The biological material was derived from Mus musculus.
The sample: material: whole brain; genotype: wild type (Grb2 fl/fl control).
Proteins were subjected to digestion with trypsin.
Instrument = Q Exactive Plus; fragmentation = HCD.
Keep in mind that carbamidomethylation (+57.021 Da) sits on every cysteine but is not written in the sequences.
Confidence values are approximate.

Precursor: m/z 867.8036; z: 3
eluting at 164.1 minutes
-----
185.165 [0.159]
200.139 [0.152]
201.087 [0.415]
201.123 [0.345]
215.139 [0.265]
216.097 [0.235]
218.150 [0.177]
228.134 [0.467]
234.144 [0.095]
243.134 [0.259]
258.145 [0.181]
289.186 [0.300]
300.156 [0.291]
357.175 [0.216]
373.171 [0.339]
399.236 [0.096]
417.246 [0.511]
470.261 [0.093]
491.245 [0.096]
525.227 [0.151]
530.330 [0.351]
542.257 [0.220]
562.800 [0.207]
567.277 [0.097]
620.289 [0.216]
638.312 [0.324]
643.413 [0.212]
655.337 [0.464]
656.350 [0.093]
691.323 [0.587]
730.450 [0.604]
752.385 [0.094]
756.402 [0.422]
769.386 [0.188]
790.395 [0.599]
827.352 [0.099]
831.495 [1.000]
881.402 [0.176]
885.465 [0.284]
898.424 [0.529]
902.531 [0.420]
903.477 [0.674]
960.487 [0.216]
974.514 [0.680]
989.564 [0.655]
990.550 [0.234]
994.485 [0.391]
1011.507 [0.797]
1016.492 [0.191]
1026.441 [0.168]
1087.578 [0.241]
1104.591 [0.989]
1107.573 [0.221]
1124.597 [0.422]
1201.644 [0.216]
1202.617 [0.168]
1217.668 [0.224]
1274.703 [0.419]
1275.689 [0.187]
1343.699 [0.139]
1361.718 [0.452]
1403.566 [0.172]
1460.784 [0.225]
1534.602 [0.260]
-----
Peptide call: LETNTLNVMLGTLNLALVAEQESK
Certainty: strong
Also possible: n/a
Mods: none
Chemical formula: C112H193N29O39S
Share of listed intensity explained: 21%
Backbone bonds with an ion: 10 of 23
Protein match: E3 ubiquitin-protein ligase UBR4 (Ubr4, A2AN08)
Position in protein: 4525-4548
Protein's organism: Mus musculus
Measured neutral mass: 2600.389 Da
Residues whose order the peaks leave open: L1-E2, T3-V8, M9-L13, N14-L15, Q21-E22, S23-K24
Ions assigned: a2 = 215.139, y2 = 234.144, b2 = 243.134, VAE internal = 300.156, y4 = 491.245, y5 = 620.289, y6 = 691.323, y7 = 790.395, b8 = 885.465, y8 = 903.477, y9 = 974.514, y11 = 1201.644